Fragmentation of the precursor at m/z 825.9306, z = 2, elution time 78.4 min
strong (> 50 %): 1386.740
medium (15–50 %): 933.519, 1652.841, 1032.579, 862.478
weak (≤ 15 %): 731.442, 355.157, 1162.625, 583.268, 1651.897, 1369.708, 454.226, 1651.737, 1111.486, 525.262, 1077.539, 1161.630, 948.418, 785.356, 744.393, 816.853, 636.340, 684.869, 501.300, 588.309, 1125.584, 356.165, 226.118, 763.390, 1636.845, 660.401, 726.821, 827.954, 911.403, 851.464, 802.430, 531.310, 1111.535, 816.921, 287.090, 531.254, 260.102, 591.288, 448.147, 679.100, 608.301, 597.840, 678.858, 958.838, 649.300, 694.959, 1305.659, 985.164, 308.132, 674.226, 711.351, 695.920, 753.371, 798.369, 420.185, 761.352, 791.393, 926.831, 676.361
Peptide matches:
* YTPQEVAMATVTALR (prob. 99%)
Formula: C72H119N19O23S | Theoretical neutral mass: 1649.8447 Da | Precursor error: +1.2 ppm | Explained intensity: 49% | Cleavages seen: 8 of 14 | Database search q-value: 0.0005 | Observed mass: 1649.847 Da | Stretches of unproven order: P3-Q4, T10-R15
Assignments: 226.12 -> int. PQ, 454.23 -> int. PQEV, 525.26 -> int. PQEVA, 636.34 -> y12-H2O++, 660.40 -> y6, 684.87 -> y13-H2O++, 731.44 -> y7, 744.39 -> y14++, 816.92 -> precursor-H2O++, 862.48 -> y8, 933.52 -> y9, 1032.58 -> y10, 1161.63 -> y11, 1369.71 -> y13-NH3, 1386.74 -> y13

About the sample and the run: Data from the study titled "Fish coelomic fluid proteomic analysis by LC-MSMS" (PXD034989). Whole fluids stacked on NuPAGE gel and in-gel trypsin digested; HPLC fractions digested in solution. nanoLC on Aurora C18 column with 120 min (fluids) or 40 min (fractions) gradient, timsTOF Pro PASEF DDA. Digested with trypsin. The data come from timsTOF Pro.